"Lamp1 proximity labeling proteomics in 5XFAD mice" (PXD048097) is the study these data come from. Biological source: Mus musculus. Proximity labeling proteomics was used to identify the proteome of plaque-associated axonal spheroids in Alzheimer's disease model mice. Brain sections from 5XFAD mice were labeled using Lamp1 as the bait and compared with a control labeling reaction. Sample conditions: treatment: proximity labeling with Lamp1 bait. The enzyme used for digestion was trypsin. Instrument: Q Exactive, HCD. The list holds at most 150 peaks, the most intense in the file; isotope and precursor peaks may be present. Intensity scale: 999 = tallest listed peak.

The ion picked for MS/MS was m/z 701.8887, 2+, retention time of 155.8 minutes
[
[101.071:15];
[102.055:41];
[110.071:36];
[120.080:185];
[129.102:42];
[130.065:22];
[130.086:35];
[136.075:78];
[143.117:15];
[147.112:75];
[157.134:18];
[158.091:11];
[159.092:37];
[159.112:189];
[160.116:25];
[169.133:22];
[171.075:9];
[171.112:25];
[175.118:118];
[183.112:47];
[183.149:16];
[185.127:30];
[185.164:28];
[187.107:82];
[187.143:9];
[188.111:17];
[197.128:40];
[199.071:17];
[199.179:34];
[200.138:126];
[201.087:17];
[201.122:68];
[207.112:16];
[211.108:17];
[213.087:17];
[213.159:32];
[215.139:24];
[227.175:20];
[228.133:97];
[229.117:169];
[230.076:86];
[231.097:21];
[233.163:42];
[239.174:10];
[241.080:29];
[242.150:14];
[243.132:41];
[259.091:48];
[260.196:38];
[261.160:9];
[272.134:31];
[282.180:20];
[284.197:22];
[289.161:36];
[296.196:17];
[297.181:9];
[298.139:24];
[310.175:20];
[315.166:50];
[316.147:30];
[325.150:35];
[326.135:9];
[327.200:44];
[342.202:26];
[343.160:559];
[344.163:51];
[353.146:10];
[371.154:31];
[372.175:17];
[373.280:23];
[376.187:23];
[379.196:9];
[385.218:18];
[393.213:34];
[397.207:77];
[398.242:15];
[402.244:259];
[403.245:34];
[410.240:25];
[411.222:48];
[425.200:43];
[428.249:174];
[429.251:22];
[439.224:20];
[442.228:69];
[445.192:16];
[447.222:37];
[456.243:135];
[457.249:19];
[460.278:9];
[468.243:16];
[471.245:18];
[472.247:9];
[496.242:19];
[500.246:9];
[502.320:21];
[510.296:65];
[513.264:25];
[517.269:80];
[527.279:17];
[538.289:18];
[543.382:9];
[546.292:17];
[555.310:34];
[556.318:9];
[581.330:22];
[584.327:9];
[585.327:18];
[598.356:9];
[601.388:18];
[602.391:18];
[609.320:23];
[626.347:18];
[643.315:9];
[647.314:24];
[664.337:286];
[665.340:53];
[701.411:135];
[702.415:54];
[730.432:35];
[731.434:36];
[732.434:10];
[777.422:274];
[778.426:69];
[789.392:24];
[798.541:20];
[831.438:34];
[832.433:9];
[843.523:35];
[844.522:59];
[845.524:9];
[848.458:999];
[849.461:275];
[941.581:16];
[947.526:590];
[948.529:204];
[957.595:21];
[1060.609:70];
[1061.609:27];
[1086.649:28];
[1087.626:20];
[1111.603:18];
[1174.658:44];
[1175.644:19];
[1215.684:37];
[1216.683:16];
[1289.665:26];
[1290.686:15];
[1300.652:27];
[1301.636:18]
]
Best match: LDNLVAIFDINR
Posterior probability: 99%
Other possibilities: n/a
Mods: none; Molecular formula: C63H103N17O19; Calculated monoisotopic mass: 1401.7616 Da; Mass error: +0.9 ppm; Backbone bonds with an ion: 10 of 11; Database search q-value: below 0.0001; Neutral mass: 1401.763 Da; Order not shown by the fragments: L1-D2
Explained peaks:
mz,ion
175.118,y1
289.161,y2
402.244,y3
517.269,y4
664.337,y5
777.422,y6
848.458,y7
947.526,y8
1060.609,y9
1174.658,y10
229.117,b2
343.160,b3
456.243,b4
555.310,b5
626.347,b6
158.091,y1-17
272.134,y2-17
385.218,y3-17
500.246,y4-17
647.314,y5-17
831.438,y7-17
211.108,b2-18
325.150,b3-18
326.135,b3-17
538.289,b5-17
609.320,b6-17
201.122,a2
315.166,a3
428.249,a4
598.356,a6
143.117,internal VA-28
157.134,internal AI-28
171.112,internal VA
185.127,internal AI
185.164,internal LV-28
200.138,internal NL-28
213.159,internal LV
228.133,internal NL
230.076,internal DN
233.163,internal IF-28
261.160,internal IF
284.197,internal LVA
327.200,internal NLV
376.187,internal IFD
442.228,internal DNLV
447.222,internal AIFD
120.080,imm(F)
344.163,b3 isotope
403.245,y3 isotope
429.251,a4 isotope
457.249,b4 isotope
556.318,b5 isotope
665.340,y5 isotope
778.426,y6 isotope
849.461,y7 isotope
948.529,y8 isotope
1061.609,y9 isotope